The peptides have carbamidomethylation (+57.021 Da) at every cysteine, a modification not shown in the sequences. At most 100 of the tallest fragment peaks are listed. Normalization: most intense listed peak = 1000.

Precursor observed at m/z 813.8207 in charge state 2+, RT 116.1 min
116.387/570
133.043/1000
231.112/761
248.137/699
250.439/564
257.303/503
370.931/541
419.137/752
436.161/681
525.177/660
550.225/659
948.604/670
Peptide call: QFCQANTEHMETM
Conf.: low
Assignments: immonium C(cam) at 133.043, a2 at 248.137, b3-NH3 at 419.137, b3 at 436.161, b9-NH3^2+ at 550.225

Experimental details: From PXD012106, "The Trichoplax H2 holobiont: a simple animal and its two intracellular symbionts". Sample origin: Trichoplax sp. H2. Metaproteomics of whole Trichoplax H2 animals hosting two intracellular bacterial symbionts. Pooled samples of 10 or 30 individuals were analysed to characterise symbiont physiology. No experimental contrast between conditions is designed. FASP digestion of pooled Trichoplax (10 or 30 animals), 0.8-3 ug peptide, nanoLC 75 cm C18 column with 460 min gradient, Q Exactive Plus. Sample details: material: whole animals. Protease: trypsin. Dissociation method: HCD.